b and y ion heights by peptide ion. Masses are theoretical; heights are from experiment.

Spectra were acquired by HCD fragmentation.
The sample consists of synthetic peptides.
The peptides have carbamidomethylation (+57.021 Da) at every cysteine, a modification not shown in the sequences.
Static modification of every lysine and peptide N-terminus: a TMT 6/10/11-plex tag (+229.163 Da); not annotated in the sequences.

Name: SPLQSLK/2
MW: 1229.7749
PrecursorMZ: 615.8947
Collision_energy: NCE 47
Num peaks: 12
317.202 999 b1+
376.276 799 y1+
414.255 80 b2+
489.360 310 y2+
527.339 260 b3+
576.392 440 y3+
655.398 230 b4+
704.450 180 y4+
742.430 110 b5+
817.534 70 y5+
855.514 10 b6+
914.587 150 y6+

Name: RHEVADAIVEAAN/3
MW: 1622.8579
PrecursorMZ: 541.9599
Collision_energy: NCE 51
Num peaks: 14
133.061 240 y1+
204.098 30 y2+
262.169 20 b2++
326.690 80 b3++
376.224 30 b4++
386.271 40 b1+
411.743 50 b5++
469.256 999 b6++
504.775 320 b7++
561.317 60 b8++
652.373 20 b3+
937.505 140 b6+
1008.542 60 b7+
1121.626 10 b8+

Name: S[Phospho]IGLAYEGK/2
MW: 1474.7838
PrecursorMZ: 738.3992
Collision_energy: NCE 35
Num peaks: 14
376.276 270 y1+
397.169 500 b1+
433.297 999 y2+
510.253 20 b2+
562.340 480 y3+
567.274 150 b3+
725.403 599 y4+
751.395 110 b5+
796.440 589 y5+
909.524 130 y6+
914.459 40 b6+
966.546 450 y7+
1043.501 40 b7+
1079.630 220 y8+

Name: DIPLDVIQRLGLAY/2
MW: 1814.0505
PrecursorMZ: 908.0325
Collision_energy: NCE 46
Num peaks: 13
182.081 20 y1+
253.118 20 y2+
345.197 999 b1+
458.281 170 b2+
555.334 20 b3+
668.418 20 b4+
692.409 10 y6+
783.445 160 b5+
882.513 50 b6+
933.552 10 y8+
995.597 10 b7+
1032.620 60 y9+
1357.784 20 y12+

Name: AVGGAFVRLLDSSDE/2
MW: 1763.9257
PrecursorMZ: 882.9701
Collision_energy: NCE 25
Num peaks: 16
301.207 110 b1+
400.276 110 b2+
437.151 10 y4+
457.297 30 b3+
494.301 40 b8++
514.319 10 b4+
550.843 20 b9++
552.178 10 y5+
585.356 20 b5+
607.385 60 b10++
664.898 999 b11++
708.414 30 b12++
732.424 20 b6+
751.930 40 b13++
809.444 649 b14++
831.493 20 b7+

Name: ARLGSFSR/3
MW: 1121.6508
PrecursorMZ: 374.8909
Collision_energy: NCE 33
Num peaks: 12
175.119 626 y1+
229.158 409 b2++
248.629 60 y4++
262.151 421 y2+
301.207 217 b1+
357.727 169 b5++
409.219 518 y3+
431.261 217 b6++
474.777 433 b7++
496.251 457 y4+
553.273 999 y5+
666.357 361 y6+

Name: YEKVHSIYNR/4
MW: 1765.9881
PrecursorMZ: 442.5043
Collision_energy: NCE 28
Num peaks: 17
175.119 300 y1+
289.162 70 y2+
372.559 130 b5+++
393.234 70 b1+
395.204 50 y6++
401.569 130 b6+++
439.264 10 b7+++
440.271 679 b3++
452.225 519 y3+
489.805 999 b4++
522.276 70 b2+
531.633 70 b9+++
558.334 190 b5++
565.309 230 y4+
601.850 70 b6++
652.341 490 y5+
789.400 70 y6+

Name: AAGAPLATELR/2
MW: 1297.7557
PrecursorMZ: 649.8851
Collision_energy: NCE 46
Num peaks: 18
175.119 609 y1+
288.203 470 y2+
301.207 270 b1+
372.244 180 b2+
417.246 40 y3+
429.266 430 b3+
500.303 999 b4+
518.293 40 y4+
589.330 50 y5+
597.356 100 b5+
702.414 20 y6+
710.440 230 b6+
781.477 100 b7+
799.467 100 y7+
870.504 30 y8+
882.525 20 b8+
927.526 60 y9+
998.563 80 y10+

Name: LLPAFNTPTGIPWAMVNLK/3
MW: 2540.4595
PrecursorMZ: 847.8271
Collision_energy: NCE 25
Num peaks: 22
343.254 30 b1+
376.276 250 y1+
456.338 90 b2+
489.360 90 y2+
594.344 649 y8++
603.403 220 y3+
624.428 80 b4+
650.886 20 y9++
702.471 140 y4+
771.497 100 b5+
778.447 60 y12++
833.512 190 y5+
885.540 110 b6+
904.549 130 y6+
986.587 470 b7+
1090.628 40 y7+
1184.688 20 b9+
1187.681 999 y8+
1241.709 160 b10+
1354.793 470 b11+
1357.786 30 y10+
1555.887 20 y12+

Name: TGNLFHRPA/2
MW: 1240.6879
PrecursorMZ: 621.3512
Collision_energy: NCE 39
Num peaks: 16
187.108 529 y2+
331.218 270 b1+
343.209 210 y3+
388.239 140 b2+
450.250 220 b6++
480.268 200 y4+
502.282 579 b3+
528.301 939 b7++
576.827 80 b8++
615.366 929 b4+
627.336 170 y5+
740.420 90 y6+
762.435 999 b5+
854.463 90 y7+
899.494 330 b6+
911.485 270 y8+